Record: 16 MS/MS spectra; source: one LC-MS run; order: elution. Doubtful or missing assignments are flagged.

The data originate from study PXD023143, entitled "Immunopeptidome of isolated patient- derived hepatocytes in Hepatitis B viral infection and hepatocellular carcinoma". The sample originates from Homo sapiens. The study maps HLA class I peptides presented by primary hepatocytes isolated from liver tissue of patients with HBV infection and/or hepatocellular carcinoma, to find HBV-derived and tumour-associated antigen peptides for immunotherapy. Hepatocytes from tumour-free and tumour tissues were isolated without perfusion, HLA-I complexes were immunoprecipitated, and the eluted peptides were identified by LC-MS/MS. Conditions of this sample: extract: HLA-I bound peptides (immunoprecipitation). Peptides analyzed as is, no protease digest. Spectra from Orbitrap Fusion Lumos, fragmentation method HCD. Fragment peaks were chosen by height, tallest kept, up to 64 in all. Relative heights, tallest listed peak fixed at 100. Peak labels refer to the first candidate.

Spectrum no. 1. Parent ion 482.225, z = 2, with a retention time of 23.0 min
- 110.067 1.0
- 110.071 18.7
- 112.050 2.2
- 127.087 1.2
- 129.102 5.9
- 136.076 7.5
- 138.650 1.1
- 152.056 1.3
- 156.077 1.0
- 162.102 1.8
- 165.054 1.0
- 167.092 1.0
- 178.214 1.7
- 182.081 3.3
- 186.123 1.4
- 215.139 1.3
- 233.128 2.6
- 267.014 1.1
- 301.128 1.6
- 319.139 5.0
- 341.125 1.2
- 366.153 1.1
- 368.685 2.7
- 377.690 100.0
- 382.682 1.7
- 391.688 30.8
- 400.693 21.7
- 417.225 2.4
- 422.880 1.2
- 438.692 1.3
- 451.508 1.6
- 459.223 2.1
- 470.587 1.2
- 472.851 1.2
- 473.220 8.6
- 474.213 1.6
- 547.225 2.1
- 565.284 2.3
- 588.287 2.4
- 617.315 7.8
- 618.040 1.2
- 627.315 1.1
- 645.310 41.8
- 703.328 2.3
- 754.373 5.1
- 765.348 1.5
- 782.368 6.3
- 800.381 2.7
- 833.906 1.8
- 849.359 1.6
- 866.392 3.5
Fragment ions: no ion series assigned
Proposed sequence: unknown

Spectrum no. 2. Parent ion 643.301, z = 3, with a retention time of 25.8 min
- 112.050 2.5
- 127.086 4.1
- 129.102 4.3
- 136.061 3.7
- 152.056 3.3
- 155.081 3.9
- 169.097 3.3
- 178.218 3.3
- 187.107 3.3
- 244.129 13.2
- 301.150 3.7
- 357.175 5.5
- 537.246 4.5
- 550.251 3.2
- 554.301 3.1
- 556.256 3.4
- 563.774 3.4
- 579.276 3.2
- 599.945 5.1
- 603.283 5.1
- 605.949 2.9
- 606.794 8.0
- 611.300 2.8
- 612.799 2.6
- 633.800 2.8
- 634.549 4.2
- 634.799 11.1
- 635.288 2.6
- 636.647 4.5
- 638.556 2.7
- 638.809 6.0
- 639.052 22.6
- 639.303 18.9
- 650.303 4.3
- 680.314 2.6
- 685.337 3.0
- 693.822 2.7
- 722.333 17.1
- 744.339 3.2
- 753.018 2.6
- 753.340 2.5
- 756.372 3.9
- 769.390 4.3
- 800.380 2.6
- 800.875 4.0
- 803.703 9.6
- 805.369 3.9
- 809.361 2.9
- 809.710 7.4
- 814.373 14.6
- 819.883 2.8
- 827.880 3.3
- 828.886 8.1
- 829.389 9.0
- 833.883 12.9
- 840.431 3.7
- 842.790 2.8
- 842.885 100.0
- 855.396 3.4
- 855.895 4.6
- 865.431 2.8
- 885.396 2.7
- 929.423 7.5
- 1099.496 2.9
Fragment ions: no ion series assigned
Proposed sequence: unidentified

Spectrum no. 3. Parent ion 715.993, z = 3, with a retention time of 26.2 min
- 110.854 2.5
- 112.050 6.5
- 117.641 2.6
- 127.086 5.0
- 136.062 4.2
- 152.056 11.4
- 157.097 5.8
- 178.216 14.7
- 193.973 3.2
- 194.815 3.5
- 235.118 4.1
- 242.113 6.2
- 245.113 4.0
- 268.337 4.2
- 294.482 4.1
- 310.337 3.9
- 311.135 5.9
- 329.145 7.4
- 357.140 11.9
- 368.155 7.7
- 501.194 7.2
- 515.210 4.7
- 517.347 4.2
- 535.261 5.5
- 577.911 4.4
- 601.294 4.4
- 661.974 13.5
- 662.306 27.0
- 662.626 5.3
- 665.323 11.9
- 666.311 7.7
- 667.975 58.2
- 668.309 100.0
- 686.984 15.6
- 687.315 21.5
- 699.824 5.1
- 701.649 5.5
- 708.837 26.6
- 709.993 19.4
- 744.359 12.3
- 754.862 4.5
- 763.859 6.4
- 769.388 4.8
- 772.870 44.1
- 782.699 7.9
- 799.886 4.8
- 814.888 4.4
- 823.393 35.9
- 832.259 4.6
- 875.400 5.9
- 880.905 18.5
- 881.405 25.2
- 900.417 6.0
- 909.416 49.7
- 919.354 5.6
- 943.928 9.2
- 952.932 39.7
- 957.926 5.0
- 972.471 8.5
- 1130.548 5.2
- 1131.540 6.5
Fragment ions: no ion series assigned
Proposed sequence: unassigned

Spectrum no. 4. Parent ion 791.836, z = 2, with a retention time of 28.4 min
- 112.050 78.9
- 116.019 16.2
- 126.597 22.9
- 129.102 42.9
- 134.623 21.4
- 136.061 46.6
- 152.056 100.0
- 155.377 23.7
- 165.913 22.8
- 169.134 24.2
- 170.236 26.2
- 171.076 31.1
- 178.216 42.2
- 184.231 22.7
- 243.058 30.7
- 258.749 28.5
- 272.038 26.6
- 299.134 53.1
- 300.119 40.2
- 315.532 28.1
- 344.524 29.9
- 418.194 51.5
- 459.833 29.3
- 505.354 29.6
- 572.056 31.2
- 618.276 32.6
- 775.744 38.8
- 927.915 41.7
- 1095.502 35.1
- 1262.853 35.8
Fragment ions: no ion series assigned
Proposed sequence: unknown

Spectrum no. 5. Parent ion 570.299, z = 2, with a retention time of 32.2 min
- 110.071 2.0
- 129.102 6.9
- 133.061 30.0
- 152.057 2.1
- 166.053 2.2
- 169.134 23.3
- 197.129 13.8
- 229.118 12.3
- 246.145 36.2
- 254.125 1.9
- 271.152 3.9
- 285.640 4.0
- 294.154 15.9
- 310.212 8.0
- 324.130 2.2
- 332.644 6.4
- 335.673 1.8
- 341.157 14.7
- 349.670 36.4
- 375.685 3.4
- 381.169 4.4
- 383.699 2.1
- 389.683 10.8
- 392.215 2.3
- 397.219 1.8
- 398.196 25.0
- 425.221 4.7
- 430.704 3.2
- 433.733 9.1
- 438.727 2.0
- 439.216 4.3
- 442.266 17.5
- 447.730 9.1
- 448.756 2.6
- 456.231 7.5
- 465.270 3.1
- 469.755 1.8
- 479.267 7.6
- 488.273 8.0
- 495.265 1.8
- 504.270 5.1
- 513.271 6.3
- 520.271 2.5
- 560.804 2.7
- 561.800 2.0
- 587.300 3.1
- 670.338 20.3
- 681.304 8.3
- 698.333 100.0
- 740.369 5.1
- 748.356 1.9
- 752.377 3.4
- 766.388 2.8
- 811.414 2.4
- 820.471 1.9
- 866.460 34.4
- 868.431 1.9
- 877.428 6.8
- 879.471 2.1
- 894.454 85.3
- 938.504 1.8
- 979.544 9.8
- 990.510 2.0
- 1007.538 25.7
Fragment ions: y(1) at 133.061, int. PV-CO at 169.134, int. PV at 197.129, y(2)-NH3 at 229.118, y(2) at 246.145, b(2)-NH3 at 254.125, b(2) at 271.152, b(5)^2+ at 285.640, int. PVL at 310.212, b(6)-NH3^2+ at 341.157, b(6)^2+ at 349.670, b(7)-NH3^2+ at 389.683, b(7)^2+ at 398.196, b(8)-H2O^2+ at 438.727, b(8)-NH3^2+ at 439.216, y(4) at 442.266, b(8)^2+ at 447.730, b(4) at 456.231, b(9)-H2O^2+ at 495.265, b(9)^2+ at 504.270, a(6) at 670.338, b(6)-NH3 at 681.304, b(6) at 698.333, a(8) at 866.460, b(8)-NH3 at 877.428, b(8) at 894.454, a(9) at 979.544, b(9)-NH3 at 990.510, b(9) at 1007.538
Proposed sequence: NRGQNQPVLN (0.98)
Calculated mass: 1138.5843 Da
Protein's organism: Homo sapiens

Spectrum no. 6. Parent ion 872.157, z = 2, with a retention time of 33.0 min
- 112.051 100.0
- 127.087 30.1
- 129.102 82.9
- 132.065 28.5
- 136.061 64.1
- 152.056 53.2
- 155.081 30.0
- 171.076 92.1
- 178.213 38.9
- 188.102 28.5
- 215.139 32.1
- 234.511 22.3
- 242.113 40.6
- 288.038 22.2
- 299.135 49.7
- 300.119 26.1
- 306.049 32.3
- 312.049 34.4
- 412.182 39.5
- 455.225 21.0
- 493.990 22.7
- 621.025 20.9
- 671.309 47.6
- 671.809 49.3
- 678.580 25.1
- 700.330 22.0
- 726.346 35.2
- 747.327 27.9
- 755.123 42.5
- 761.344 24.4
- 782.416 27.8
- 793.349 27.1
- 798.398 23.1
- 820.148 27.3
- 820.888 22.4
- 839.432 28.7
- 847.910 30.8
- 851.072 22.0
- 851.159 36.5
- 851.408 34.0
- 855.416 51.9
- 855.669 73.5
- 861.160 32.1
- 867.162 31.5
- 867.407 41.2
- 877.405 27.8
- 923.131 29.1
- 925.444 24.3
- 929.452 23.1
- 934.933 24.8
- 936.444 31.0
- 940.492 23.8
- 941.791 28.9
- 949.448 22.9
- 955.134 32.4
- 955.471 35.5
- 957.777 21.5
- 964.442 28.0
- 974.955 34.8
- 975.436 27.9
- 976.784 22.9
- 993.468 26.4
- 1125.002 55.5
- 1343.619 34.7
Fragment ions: no ion series assigned
Proposed sequence: unassigned

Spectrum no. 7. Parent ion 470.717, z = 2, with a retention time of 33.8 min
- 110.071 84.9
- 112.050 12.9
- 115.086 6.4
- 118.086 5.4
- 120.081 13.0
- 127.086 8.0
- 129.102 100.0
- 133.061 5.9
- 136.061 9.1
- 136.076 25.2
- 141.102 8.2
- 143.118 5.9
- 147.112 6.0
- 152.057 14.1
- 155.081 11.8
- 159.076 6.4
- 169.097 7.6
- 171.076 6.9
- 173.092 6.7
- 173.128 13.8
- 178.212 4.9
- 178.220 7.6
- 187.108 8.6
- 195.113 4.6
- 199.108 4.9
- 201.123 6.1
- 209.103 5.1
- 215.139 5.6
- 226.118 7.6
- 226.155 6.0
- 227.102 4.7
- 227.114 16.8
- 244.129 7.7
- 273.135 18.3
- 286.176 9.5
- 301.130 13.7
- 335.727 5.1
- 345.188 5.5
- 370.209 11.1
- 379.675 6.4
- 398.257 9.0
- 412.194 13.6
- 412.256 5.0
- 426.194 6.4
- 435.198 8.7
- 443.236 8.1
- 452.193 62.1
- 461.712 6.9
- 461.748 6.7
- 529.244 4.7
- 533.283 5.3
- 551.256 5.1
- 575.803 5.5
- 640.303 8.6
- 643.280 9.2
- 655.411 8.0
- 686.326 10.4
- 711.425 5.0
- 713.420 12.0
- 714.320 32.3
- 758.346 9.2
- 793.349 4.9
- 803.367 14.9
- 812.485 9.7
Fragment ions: imm H at 110.071, imm Y at 136.076, y(2)-H2O at 209.103, y(2) at 227.114, a(2) at 273.135, b(2) at 301.130, y(4) at 412.194, b(7)^2+ at 426.194, precursor-H2O^2+ at 461.712, b(4) at 529.244, y(6) at 640.303, b(5) at 643.280, a(6) at 686.326, b(6) at 714.320, y(7) at 803.367
Proposed sequence: HYDINAHA (0.95)
Calculated mass: 939.4199 Da

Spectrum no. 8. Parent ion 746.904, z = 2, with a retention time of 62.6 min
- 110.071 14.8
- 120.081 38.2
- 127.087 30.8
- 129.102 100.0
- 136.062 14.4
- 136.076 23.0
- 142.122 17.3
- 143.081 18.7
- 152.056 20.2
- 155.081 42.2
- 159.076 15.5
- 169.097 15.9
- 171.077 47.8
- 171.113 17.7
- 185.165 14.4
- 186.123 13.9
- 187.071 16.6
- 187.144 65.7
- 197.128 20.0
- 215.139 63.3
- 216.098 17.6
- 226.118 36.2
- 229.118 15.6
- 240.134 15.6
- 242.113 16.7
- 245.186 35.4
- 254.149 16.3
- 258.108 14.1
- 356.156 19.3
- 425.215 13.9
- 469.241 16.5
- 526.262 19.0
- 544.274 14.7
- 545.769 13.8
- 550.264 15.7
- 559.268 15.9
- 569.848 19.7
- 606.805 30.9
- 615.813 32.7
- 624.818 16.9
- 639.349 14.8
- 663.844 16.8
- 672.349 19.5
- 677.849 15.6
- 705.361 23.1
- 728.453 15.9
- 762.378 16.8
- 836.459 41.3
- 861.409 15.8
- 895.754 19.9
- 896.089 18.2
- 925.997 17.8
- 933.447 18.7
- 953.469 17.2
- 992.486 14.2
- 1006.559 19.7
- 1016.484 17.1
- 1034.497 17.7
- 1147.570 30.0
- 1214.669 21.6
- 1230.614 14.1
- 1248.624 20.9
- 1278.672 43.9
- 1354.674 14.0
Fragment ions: a(2) at 187.144, b(2)-H2O at 197.128, b(2) at 215.139, int. TGG at 216.098, y(2) at 245.186, b(3)-H2O at 254.149, b(6)-H2O at 469.241, b(7)-H2O at 526.262, b(7) at 544.274, b(14)-H2O^2+ at 615.813, b(14)^2+ at 624.818, b(8)-H2O at 639.349, b(15)-H2O^2+ at 672.349, y(8) at 836.459, y(10) at 1006.559, b(13) at 1147.570, y(14)-CH4SO at 1214.669, b(14)-H2O at 1230.614, b(14) at 1248.624, y(14) at 1278.672
Proposed sequence: ITGGGTGLGKGM[+15.9949]TTLL (0.90)
Calculated mass: 1491.7967 Da
Protein's organism: Homo sapiens

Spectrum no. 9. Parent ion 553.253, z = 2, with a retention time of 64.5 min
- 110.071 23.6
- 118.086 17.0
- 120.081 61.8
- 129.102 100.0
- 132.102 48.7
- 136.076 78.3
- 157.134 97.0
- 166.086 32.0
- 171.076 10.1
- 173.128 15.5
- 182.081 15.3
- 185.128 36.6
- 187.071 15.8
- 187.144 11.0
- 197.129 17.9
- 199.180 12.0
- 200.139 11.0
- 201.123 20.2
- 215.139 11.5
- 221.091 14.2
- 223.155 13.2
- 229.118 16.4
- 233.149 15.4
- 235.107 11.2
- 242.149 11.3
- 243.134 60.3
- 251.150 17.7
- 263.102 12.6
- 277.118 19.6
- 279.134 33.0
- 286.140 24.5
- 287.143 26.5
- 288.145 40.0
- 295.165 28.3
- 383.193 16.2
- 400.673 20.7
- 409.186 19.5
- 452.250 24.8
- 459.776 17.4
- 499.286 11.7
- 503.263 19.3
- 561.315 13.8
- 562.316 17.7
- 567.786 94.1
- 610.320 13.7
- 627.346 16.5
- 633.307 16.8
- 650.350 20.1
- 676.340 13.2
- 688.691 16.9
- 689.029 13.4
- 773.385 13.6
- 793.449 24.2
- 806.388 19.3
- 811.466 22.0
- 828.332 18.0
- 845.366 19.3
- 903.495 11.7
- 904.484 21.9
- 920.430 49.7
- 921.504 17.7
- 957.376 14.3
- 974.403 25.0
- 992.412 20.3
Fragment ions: no ion series assigned
Proposed sequence: no peptide assigned

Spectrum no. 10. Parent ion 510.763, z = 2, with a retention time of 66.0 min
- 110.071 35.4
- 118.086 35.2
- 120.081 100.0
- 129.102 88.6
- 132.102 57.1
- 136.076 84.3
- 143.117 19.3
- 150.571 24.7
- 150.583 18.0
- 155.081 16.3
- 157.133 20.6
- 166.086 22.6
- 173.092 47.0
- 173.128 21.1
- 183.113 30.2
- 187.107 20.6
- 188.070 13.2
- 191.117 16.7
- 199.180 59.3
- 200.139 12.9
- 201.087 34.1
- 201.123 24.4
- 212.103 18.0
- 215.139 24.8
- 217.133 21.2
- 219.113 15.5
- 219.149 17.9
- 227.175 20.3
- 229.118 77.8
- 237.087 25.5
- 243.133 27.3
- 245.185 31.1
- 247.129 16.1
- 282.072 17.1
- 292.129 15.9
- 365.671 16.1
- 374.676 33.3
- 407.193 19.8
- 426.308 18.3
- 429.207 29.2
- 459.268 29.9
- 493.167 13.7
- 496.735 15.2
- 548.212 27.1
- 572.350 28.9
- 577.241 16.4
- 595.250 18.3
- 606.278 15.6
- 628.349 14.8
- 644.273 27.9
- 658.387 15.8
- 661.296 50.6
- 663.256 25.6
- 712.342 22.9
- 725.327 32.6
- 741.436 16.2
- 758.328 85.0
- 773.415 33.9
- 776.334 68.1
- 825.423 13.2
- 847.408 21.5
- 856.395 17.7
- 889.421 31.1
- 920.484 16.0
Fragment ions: imm H at 110.071, y(1) at 132.102, imm Y at 136.076, y(2)-H2O at 227.175, y(2) at 245.185, b(6) at 663.256, b(7)-CH4SO at 712.342, b(7)-H2O at 758.328, b(7) at 776.334, b(8)-CH4SO at 825.423, b(8) at 889.421
Proposed sequence: YM[+15.9949]HAGSLLL (0.55) or anything else (0.45)

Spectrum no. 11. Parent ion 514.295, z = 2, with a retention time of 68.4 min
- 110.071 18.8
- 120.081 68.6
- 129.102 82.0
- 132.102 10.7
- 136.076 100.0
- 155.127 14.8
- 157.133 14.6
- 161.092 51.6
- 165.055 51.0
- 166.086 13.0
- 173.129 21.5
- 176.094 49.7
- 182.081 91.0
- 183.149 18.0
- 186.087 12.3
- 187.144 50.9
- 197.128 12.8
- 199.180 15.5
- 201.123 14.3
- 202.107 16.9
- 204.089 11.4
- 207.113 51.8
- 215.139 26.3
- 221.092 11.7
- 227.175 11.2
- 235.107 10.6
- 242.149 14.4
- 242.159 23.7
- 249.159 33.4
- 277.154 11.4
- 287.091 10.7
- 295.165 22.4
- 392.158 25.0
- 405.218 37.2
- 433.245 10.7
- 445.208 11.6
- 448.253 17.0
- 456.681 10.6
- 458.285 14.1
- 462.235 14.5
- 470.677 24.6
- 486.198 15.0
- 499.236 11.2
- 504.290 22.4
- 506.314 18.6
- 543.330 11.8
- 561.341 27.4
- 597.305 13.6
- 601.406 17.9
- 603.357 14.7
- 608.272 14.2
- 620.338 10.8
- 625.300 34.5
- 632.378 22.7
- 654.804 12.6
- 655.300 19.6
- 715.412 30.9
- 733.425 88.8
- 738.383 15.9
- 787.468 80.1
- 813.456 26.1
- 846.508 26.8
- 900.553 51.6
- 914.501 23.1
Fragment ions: imm F at 120.081, imm Y at 136.076, y(1) at 182.081, a(2) at 187.144, b(2)-H2O at 197.128, b(2) at 215.139, y(2)-H2O at 277.154, y(2) at 295.165, int. FTAL at 433.245, int. TAKF at 448.253, b(5)-H2O at 543.330, b(5) at 561.341, b(7)-H2O at 715.412, b(7) at 733.425, y(7) at 813.456, b(8) at 846.508, y(8) at 914.501
Proposed sequence: ITAKFTALY (0.85) or anything else (0.15)
Calculated mass: 1026.5750 Da
Protein's organism: Homo sapiens

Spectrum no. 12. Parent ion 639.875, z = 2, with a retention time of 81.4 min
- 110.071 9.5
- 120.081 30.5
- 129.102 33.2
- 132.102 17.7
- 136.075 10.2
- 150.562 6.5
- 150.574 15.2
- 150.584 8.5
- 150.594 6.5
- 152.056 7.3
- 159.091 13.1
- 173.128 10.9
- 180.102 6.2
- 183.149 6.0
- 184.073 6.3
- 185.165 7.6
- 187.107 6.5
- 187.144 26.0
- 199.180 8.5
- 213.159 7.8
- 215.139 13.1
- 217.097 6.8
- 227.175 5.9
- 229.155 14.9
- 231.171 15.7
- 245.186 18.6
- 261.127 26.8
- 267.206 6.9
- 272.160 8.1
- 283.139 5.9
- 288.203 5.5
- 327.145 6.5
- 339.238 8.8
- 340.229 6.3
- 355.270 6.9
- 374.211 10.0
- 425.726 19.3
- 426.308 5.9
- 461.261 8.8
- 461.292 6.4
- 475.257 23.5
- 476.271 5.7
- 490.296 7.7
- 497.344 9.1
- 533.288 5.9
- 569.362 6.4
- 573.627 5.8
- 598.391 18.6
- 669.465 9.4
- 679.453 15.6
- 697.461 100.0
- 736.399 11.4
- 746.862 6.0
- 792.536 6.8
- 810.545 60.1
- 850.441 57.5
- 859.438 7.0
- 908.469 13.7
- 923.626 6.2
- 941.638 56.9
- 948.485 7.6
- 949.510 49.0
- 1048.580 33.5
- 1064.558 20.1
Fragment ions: imm H at 110.071, y(1) at 132.102, a(2) at 199.180, y(2)-H2O at 213.159, b(2) at 227.175, y(2) at 231.171, b(8)^2+ at 425.726, b(9)^2+ at 475.257, b(7) at 736.399, b(8) at 850.441, b(9) at 949.510, b(10) at 1048.580
Proposed sequence: LLHDSGLNVVVL (0.95)
Calculated mass: 1277.7343 Da
Protein's organism: Homo sapiens

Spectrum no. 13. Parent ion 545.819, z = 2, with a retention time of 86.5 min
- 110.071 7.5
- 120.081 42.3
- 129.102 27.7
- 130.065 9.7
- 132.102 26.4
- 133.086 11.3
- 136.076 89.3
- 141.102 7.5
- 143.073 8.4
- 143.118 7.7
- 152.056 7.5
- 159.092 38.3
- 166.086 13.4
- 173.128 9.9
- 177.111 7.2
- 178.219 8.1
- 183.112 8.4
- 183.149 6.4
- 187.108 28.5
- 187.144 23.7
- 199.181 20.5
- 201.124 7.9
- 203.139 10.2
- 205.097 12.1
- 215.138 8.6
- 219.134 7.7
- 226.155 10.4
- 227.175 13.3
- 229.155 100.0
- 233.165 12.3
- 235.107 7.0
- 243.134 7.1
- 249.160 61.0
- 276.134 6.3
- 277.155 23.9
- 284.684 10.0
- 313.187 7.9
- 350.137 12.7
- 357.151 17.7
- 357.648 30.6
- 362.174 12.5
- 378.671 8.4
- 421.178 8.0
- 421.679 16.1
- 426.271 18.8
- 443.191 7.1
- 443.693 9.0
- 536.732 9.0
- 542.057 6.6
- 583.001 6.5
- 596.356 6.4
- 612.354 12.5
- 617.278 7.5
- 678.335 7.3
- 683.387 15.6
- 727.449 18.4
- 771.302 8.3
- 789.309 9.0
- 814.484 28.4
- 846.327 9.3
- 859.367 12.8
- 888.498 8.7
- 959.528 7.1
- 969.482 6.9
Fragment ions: y(1) at 132.102, imm Y at 136.076, imm W at 159.092, y(2) at 203.139, a(2) at 249.160, b(2) at 277.155, int. SPK at 313.187, int. LSPK at 426.271, int. PKLWA at 596.356, y(6) at 727.449, y(7) at 814.484, b(7) at 888.498, b(8) at 959.528
Proposed sequence: YLSPKLWAL (0.55) or anything else (0.45)

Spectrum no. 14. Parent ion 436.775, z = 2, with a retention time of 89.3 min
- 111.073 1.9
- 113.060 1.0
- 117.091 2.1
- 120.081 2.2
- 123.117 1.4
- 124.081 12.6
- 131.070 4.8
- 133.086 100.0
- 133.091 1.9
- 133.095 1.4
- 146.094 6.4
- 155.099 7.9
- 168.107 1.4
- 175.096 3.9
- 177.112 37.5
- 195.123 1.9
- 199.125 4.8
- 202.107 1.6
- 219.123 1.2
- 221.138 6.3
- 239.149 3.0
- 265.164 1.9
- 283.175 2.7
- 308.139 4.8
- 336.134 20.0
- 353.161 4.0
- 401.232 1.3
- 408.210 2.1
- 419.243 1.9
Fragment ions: no ion series assigned
Proposed sequence: not identified

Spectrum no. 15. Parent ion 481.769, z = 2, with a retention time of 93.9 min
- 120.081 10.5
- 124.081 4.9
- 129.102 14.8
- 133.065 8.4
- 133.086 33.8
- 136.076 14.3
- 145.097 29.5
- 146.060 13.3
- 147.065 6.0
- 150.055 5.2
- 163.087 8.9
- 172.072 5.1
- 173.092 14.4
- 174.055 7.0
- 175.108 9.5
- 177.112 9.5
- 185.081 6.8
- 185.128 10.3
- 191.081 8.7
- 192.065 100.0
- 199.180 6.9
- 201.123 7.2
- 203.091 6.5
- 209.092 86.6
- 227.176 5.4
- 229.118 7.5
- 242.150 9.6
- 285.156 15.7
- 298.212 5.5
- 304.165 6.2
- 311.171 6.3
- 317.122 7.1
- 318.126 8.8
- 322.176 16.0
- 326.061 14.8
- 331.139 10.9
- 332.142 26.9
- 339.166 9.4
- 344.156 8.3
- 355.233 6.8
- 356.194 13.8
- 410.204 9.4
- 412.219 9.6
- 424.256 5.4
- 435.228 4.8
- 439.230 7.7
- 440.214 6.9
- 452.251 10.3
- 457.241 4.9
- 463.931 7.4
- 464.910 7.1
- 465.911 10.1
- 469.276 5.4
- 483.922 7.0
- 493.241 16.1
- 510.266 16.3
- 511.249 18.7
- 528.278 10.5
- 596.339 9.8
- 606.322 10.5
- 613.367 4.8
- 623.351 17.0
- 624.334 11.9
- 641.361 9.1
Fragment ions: no ion series assigned
Proposed sequence: unassigned

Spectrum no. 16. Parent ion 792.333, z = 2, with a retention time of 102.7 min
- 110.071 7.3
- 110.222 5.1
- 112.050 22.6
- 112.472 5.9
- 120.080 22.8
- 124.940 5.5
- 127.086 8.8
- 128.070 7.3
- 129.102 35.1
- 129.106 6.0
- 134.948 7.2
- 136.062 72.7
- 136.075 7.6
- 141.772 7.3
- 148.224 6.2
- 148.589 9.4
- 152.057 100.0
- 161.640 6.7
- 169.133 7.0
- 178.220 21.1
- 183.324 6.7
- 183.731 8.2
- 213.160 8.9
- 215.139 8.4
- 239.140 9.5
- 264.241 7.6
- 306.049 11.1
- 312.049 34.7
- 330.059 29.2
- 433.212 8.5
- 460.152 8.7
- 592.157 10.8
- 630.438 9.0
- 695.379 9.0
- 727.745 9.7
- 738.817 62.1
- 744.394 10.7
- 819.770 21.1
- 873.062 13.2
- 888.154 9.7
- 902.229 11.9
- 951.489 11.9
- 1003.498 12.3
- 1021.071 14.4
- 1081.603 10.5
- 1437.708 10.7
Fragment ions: no ion series assigned
Proposed sequence: unassigned